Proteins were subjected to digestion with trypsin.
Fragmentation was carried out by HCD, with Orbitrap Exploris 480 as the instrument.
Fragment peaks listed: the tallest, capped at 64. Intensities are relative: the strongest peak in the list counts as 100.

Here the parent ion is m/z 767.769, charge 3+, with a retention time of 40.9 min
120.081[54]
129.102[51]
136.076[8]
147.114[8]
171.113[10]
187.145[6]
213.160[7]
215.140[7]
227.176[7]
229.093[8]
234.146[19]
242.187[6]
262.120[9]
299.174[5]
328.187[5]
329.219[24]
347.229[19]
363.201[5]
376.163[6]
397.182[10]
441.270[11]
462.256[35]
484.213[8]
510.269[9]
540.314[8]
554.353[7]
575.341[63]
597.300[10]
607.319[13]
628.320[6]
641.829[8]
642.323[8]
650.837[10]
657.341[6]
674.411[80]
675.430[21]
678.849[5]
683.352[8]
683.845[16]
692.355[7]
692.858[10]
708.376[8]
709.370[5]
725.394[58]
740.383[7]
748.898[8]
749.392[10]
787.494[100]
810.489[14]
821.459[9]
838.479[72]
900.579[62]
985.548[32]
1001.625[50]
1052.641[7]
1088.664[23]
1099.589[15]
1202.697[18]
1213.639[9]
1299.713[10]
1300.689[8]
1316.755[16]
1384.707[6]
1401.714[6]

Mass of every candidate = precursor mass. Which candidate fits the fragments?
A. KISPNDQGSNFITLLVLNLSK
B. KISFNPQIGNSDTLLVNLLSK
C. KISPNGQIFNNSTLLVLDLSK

It's C: KISPNGQIFNNSTLLVLDLSK.

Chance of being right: 99%
Identified fragments:
| m/z | ion |
|---|---|
| 787.494 | y7 |
| 674.411 | y6 |
| 838.479 | b8 |
| 575.341 | y5 |
| 900.579 | y8 |
| 725.394 | b7 |
| 120.081 | immonium F |
| 129.102 | y1-H2O |
| 1001.625 | y9 |
| 462.256 | y4 |
| 985.548 | b9 |
| 329.219 | b3 |
| 1088.664 | y10 |
| 234.146 | y2 |
| 347.229 | y3 |
| 1202.697 | y11 |
| 1316.755 | y12 |
| 1099.589 | b10 |
| 810.489 | a8 |
| 607.319 | b11^2 |
| 441.270 | internal-LVLD |
| 749.392 | b14-NH3^2 |
| 397.182 | internal-PNGQ |
| 692.858 | b13-H2O^2 isotope |
| 650.837 | b12^2 |
| 1299.713 | y12-NH3 |
| 510.269 | internal-PNGQI |
| 1213.639 | b11 |
| 821.459 | b8-NH3 |
| 262.120 | internal-FN |
| 229.093 | internal-NN |
| 708.376 | b7-NH3 |
| 642.323 | b12-NH3^2 |
| 540.314 | b5 |
| 641.829 | b12-H2O^2 |
| 147.114 | y1 |
| 748.898 | b14-H2O^2 |
| 692.355 | b13-H2O^2 |
| 227.176 | internal-LL |
| 213.160 | internal-LV |
| 215.140 | internal-TL |
| 242.187 | b2 |
| 376.163 | internal-FNN |
| 657.341 | internal-PNGQIF |
| 187.145 | internal-TL-CO |
| 1401.714 | b13 |
| 363.201 | b7^2 |
| 328.187 | internal-VLD |
| 299.174 | b6^2 |